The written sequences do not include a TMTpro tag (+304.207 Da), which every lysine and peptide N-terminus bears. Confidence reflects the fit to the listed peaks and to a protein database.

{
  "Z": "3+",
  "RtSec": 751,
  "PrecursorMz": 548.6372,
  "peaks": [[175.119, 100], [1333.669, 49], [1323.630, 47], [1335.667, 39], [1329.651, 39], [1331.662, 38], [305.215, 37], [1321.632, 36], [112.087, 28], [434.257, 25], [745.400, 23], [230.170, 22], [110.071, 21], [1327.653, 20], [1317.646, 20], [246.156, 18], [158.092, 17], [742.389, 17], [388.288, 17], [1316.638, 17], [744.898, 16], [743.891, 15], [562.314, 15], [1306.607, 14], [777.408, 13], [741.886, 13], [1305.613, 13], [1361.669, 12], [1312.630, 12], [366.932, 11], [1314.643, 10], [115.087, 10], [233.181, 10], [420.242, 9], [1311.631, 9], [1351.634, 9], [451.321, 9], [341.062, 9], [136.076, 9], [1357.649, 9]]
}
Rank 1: EQSQMKER [confident, 99%]
Formula: C56[13C]14H120N16[15N]4O22S
Theoretical neutral mass: 1642.8958 Da
Error: -3.7 ppm
Bond coverage: 4 of 7
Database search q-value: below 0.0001
Source protein: Liprin-alpha-1 (PPFIA1, Q13136)
Residues: 265-272
Neutral mass: 1642.890 Da
Peaks accounted for: imm R-NH3 = 112.087; y1-NH3+ = 158.092; y1+ = 175.119; tag ion = 305.215; b1+ = 434.257; b2+ = 562.314; b4+ = 777.408

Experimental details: Species: Homo sapiens. Sample details: strain: LNCaP; material: nuclear lysate. Proteins were proteolysed with trypsin. These are HCD spectra acquired on Orbitrap Exploris 480.